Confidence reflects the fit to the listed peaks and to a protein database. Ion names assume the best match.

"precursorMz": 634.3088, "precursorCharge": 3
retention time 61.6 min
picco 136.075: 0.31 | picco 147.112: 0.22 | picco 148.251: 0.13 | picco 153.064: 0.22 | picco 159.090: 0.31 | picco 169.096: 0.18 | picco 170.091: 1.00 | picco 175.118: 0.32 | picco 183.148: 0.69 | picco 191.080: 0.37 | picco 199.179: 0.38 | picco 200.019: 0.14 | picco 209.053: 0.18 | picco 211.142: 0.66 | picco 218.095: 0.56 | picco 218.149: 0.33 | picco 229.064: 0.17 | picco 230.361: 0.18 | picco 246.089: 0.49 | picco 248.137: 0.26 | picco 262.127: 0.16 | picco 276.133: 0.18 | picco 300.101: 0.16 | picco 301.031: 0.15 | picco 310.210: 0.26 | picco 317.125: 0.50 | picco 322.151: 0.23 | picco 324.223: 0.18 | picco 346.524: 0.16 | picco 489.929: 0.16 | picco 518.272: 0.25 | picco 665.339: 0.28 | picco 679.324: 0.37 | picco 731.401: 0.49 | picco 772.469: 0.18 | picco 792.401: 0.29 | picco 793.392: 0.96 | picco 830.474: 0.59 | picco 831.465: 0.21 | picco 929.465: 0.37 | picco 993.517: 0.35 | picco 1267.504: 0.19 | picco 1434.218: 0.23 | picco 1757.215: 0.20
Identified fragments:
| m/z | ion |
|---|---|
| 147.112 | y1 |
| 159.090 | Imm-W |
| 218.095 | a2 |
| 218.149 | y2 |
| 229.064 | b2-NH3 |
| 246.089 | b2 |
| 300.101 | b3-NH3 |
| 317.125 | b3 |
| 679.324 | y6 |
| 792.401 | y7 |
| 929.465 | y8 |
Matches:
  NMAANGGGSIVHIGSMWAK (0.90)
Modifications: none | Theoretical neutral mass: 1899.9084 Da | Intensity explained: 27% | Cleavages seen: 7 of 18 | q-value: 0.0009 | Protein match: Putative 3-oxoacyl-(Acyl-carrier-protein) reductase (NITMOv2_4239, A0A0K2GI21) | Location: 126-144 | Neutral mass: 1899.905 Da

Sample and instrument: The specimen is from Nitrospira moscoviensis. Experimental condition: run type: fraction series; strain: M-1; genome: NZ_CP011801.1; material: cells; medium: NOB mineral salts medium with nitrite; setting: membrane bioreactor, steady state; extract: soluble protein fraction, high pH reversed-phase fractionated; fraction: high pH fraction 7. Proteins were cut into peptides with trypsin. MS instrument: Q Exactive.